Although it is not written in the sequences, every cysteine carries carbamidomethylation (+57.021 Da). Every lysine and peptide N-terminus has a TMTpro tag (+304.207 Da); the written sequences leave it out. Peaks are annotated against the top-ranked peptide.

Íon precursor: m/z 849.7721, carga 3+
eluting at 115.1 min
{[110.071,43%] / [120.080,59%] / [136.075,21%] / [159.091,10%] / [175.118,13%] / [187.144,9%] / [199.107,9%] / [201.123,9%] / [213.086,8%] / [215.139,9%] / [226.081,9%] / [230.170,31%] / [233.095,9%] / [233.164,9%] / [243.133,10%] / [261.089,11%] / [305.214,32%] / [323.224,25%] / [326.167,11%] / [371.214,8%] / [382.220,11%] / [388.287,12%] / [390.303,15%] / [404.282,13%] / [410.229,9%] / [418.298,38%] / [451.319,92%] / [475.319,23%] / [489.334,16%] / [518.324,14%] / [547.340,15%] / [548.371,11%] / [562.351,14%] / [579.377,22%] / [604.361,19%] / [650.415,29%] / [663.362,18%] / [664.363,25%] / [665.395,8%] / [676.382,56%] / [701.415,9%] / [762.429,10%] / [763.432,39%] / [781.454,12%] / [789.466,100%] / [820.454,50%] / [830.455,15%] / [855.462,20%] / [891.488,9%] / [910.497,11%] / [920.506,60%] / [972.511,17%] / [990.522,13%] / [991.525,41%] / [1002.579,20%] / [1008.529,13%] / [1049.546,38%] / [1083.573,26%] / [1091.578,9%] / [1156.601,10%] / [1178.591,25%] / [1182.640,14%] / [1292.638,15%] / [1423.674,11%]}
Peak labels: 451.319 [y1], 579.377 [y2], 650.415 [y3], 781.454 [y4], 910.497 [y5], 418.298 [b1], 547.340 [b2], 676.382 [b3], 789.466 [b4], 920.506 [b5], 1049.546 [b6], 1178.591 [b7], 1292.638 [b8], 1423.674 [b9], 562.351 [y2-NH3], 390.303 [a1], 305.214 [tag ion]
Best hit: IEELMEENMTLEMAQK - secure, 99%
Modified residues: only the fixed ones | Molecular formula: C96[13C]14H185N21[15N]4O36S3 | Cleavages seen: 14 of 15 | From protein: Girdin (Ccdc88a, Q5SNZ0) | Protein's organism: Mus musculus | Observed mass: 2546.294 Da | Order not fixed by the main ion series: T10-L11

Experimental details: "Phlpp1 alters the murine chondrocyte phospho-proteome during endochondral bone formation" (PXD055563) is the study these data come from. This sample is of Mus musculus origin. The sample: material: chondrocytes; extract: total protein (unenriched); fraction: 10. Peptides were generated by digestion with trypsin. Instrument = Orbitrap Fusion Lumos.